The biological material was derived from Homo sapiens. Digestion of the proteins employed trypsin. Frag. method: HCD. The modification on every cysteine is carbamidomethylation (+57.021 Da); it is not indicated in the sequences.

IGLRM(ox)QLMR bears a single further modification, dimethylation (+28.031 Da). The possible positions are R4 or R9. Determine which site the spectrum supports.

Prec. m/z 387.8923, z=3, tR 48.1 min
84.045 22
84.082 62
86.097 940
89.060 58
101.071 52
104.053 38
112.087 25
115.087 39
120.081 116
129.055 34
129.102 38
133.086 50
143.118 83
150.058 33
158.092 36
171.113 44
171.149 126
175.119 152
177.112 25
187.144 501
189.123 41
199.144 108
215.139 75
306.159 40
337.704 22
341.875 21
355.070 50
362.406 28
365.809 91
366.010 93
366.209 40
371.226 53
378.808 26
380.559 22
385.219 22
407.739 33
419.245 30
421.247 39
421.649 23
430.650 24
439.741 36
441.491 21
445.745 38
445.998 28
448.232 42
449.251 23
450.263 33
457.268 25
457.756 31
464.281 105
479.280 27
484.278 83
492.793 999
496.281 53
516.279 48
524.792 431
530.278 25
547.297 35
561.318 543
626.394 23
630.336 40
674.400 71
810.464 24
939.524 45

Result: site R4, IGLR(me2)M(ox)QLMR. A fit to y1 at 175.119, y2 at 306.159 and y4 at 547.297 is obtained with R4 and not with R9.

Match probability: 90%
Interpreted peaks:
175.119  y1 +R
306.159  y2 +M
419.245  y3 +L
547.297  y4 +Q
439.741  y6^2 +R(me2)M(ox)
496.281  y7^2 +L
524.792  y8^2 +G
171.113  b2 +IG
158.092  y1-NH3
530.278  y4-NH3
630.336  y5-CH4SO
407.739  y6-CH4SO^2
464.281  y7-CH4SO^2
492.793  y8-CH4SO^2
516.279  y8-NH3^2
143.118  a2
84.045  immonium Q-NH3
86.097  immonium L/I
101.071  immonium Q
104.053  immonium M
112.087  immonium R-NH3